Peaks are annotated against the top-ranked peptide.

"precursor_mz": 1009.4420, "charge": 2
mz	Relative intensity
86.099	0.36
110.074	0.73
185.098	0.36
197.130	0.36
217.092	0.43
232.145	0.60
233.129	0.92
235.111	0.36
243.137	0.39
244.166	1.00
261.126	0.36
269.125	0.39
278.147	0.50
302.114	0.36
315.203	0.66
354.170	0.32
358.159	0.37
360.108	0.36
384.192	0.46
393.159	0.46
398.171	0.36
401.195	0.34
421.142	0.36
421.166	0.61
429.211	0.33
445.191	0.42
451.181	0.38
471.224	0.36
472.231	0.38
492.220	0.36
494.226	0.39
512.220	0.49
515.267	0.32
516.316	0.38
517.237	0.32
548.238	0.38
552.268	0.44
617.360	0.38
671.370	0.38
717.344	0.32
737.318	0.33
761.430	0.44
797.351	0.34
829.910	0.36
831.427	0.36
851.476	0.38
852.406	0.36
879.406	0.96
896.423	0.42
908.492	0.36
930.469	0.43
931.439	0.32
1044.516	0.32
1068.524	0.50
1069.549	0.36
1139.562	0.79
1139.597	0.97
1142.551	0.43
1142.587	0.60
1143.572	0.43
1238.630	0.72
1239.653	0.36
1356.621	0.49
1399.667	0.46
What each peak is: y2 +PK 244.17, y3 +A 315.20, y7 761.43, y8 +F 908.49, y9 +C[Carbamidomethyl] 1068.52, y10 +A 1139.56, y11 +V 1238.63, b3 +DED 360.11, imm(L/I) 86.10
Top hit: DEDPYC[Carbamidomethyl]VAC[Carbamidomethyl]FGELFAPK
P(correct): 99%
PTMs: carbamidomethylation on C6 and carbamidomethylation on C9 | Matched intensity: 18% | Protein: Four and a half LIM domains protein 3 (FHL3, Q13643) | Protein positions: 204-220 | Taxon: Homo sapiens | Order not shown by the fragments: D1-D3, P4-C6, G11-F14, P16-K17

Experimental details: The sample originates from Homo sapiens. Peptides were produced with trypsin as the protease. The spectra were recorded on TripleTOF 5600.